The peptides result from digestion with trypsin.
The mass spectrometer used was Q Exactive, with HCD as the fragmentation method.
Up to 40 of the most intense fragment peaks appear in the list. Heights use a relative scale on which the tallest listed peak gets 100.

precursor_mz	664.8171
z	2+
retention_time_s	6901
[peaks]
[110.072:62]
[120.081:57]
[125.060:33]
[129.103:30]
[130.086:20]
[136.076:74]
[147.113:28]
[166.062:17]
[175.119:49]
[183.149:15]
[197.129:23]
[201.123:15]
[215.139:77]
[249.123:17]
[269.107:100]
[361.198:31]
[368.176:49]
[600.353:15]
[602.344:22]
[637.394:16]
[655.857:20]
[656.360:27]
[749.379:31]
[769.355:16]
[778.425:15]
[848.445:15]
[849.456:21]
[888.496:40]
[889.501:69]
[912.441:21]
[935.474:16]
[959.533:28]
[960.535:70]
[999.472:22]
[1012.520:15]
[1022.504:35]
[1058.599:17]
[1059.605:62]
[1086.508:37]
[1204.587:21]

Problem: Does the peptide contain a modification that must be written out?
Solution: Yes, report oxidation on M6.

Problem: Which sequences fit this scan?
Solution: ELSSYM[Oxidation]QLWR
Assignment confidence: confident, 99%

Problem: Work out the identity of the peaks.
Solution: 175.119 y(1), 361.198 y(2), 602.344 y(4), 749.379 y(5), 912.441 y(6), 999.472 y(7), 1086.508 y(8), 848.445 y(6)-CH4SO, 935.474 y(7)-CH4SO, 1022.504 y(8)-CH4SO, 215.139 a(2), 136.076 imm Y

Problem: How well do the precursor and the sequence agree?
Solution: That is an error of -2.6 ppm, since the calculated m/z is 664.8188.

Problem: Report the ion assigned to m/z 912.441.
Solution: Peak at m/z 912.441, assigned y(6): the last 6 residues (YMQLWR), charge 1+.

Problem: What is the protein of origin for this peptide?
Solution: Transmembrane channel-like protein 7 (Tmc7, Q5YCC5, Gallus gallus), residues 131 to 140.

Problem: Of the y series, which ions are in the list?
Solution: y1, y2, y4, y5, y6, y7 and y8.